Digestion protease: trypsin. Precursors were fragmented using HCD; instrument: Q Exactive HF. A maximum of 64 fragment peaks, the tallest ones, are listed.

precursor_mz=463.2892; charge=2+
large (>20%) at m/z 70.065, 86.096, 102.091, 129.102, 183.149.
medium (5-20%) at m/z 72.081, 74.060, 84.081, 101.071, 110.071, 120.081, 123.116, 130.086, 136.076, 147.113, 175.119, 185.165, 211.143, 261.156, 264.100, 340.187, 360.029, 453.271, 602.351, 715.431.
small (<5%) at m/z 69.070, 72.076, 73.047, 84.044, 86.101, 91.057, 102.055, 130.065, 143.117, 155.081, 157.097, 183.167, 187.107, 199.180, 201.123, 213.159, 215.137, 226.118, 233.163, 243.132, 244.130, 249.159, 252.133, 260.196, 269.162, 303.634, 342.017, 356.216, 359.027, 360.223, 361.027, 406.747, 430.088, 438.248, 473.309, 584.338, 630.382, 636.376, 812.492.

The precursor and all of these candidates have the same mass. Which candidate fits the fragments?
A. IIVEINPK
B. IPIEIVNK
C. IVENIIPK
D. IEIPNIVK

Selected: B, IPIEIVNK.

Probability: 0.99
Assignments: 70.065 imm(P); 72.081 imm(V); 84.044 imm(E-H2O); 84.081 imm(K-NH3); 86.096 imm(L/I); 102.055 imm(E); 129.102 y1-H2O+; 130.086 y1-NH3+; 147.113 y1+; 183.149 a2+; 185.165 internal IV-CO; 211.143 b2+; 213.159 internal IV; 215.137 internal IE-CO; 243.132 internal IE; 244.130 y2-NH3+; 261.156 y2+; 340.187 internal PIE; 356.216 internal IEI; 360.223 y3+; 406.747 y7++; 453.271 b4+; 473.309 y4+; 584.338 y5-H2O+; 602.351 y5+; 715.431 y6+; 812.492 y7+